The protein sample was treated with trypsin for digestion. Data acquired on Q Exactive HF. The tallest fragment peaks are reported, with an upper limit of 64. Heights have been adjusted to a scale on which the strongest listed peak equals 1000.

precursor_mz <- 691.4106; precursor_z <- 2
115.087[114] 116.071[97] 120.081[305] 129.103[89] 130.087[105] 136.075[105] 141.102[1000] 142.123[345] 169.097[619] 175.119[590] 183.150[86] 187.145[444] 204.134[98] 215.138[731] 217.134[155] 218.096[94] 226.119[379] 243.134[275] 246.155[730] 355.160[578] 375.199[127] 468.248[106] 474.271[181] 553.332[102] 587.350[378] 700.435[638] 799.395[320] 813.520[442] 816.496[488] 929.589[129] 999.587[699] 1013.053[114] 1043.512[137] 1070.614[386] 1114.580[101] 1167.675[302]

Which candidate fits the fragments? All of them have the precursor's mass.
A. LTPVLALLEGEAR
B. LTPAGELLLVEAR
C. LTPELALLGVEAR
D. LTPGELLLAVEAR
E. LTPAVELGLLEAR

B = LTPAGELLLVEAR.

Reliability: probable
Peak identities:
y1	175.12
y2	246.16
y3	375.20
y4	474.27
y5	587.35
y6	700.44
y7	813.52
y9	999.59
y10	1070.61
y11	1167.68
b2	215.14
a2	187.15
internal PA-28	141.10
internal PA	169.10
internal PAG	226.12
internal EL	243.13
internal PAGE	355.16
internal PAGEL	468.25